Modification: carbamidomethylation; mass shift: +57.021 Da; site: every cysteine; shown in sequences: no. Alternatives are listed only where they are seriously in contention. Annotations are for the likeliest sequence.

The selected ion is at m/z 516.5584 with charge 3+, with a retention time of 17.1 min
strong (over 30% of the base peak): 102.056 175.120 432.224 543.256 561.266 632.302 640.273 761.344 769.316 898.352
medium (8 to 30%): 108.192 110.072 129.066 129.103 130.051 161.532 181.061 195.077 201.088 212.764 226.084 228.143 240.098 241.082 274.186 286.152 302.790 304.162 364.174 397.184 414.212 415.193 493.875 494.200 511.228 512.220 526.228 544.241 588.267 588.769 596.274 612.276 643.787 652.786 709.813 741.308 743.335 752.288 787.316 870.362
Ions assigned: y1+ = 175.120 | y2+ = 304.162 | y3+ = 432.224 | y4+ = 561.266 | y5+ = 632.302 | y6+ = 761.344 | y9++ = 588.267 | y10++ = 652.786 | y11++ = 709.813 | b6+ = 787.316 | b8++ = 494.200 | y2-H2O+ = 286.152 | y3-H2O+ = 414.212 | y3-NH3+ = 415.193 | y4-H2O+ = 543.256 | y4-NH3+ = 544.241 | y6-H2O+ = 743.335 | y10-H2O++ = 643.787 | b2-H2O+ = 226.084 | b4-H2O+ = 511.228 | b4-NH3+ = 512.220 | b5-H2O+ = 640.273 | b6-H2O+ = 769.316 | b7-H2O+ = 898.352 | a1+ = 102.056 | EA internal = 201.088 | y9++ isotope = 588.769
Likeliest peptide: ENEREEEAEQER
Match confidence: 99%
Next best: none
Formula: C59H94N20O29
Calculated mass: 1546.6496 Da
Share of listed intensity explained: 76%
Cleavages seen: 9 of 11
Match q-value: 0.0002
Neutral mass: 1546.653 Da
Stretches of unproven order: R4-E6

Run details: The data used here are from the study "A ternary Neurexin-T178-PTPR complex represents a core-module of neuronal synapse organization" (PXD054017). The study's record names Mus musculus and Rattus norvegicus. Multi-epitope affinity purifications with many antibodies against synaptic proteins, using solubilized mouse brain membranes, were analysed by label-free MS to map trans-synaptic protein networks; IgG and target-knockout APs serve as negative controls. Knockdown of the tetraspanin T178B in cultured neurons tested its role in the Neurexin-T178-PTPR core module. Peptides were produced with trypsin as the protease. MS2 fragmentation method: HCD.